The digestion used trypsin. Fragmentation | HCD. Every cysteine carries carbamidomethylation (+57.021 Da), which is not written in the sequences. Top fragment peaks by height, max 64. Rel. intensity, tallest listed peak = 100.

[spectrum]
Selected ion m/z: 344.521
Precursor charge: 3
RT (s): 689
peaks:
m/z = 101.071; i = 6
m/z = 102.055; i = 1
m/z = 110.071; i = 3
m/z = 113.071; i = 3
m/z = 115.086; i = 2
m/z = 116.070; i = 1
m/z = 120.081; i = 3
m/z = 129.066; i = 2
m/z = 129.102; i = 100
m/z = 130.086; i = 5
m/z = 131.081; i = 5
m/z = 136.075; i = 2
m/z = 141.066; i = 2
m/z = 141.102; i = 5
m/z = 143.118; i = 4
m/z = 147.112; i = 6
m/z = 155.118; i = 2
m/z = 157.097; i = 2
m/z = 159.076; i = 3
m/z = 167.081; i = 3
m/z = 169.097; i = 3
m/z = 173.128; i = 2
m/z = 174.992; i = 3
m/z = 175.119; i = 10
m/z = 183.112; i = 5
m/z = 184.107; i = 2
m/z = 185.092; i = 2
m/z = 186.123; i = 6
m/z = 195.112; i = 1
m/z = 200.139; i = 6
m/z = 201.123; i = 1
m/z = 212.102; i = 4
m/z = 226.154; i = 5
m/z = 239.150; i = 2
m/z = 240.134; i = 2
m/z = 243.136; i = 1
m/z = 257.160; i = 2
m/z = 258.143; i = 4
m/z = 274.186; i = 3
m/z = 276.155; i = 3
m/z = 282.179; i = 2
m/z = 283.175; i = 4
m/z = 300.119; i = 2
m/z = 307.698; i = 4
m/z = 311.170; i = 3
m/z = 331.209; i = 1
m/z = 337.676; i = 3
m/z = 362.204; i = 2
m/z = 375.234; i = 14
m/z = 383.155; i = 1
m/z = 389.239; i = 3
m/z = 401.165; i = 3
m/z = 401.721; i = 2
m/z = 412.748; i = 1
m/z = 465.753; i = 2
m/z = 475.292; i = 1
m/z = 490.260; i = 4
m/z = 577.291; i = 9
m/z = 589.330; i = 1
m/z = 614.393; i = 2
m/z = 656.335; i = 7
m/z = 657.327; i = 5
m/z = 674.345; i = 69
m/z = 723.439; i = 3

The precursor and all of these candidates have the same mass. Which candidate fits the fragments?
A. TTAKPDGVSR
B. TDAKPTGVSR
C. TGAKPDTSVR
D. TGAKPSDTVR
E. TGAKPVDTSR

Best fit: D

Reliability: firm, 99%
Labelled peaks: 674.345 -> y6, 375.234 -> y3, 175.119 -> y1, 577.291 -> y5, 656.335 -> y6-H2O, 131.081 -> a2, 490.260 -> y4, 212.102 -> b3-H2O, 274.186 -> y2, 159.076 -> b2, 401.165 -> PSDT internal, 337.676 -> y6²⁺, 401.721 -> y7²⁺, 257.160 -> y2-NH3, 300.119 -> PSD internal, 465.753 -> y9²⁺, 141.066 -> b2-H2O